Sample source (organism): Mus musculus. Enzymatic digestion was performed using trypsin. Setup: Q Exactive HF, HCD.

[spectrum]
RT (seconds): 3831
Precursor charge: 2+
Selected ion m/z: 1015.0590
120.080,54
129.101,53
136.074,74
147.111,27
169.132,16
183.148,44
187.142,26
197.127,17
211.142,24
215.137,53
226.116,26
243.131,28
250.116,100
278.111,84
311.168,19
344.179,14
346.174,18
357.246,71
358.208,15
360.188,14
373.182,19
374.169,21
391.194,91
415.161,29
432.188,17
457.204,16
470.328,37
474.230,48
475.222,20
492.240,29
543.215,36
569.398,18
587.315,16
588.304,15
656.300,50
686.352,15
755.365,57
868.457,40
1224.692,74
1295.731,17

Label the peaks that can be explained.
ion	m/z
y1	147.111
y3	357.246
y4	470.328
y5	569.398
y11	1224.692
y12	1295.731
b2	278.111
b3	391.194
b4	492.240
y1-H2O	129.101
b3-H2O	373.182
b3-NH3	374.169
b4-H2O	474.230
b5-H2O	587.315
a2	250.116
LP-CO internal	183.148
LT-CO internal	187.142
LT-H2O internal	197.127
LP internal	211.142
LT internal	215.137
APG internal	226.116
LE internal	243.131
TLE internal	344.179
PGME internal	415.161
PGMEQ internal	543.215
PGMEQI internal	656.300
imm Y	136.074

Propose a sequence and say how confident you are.
NYLTLEAPGMEQIVLPIK 99%

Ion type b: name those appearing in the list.
b2, b3 and b4.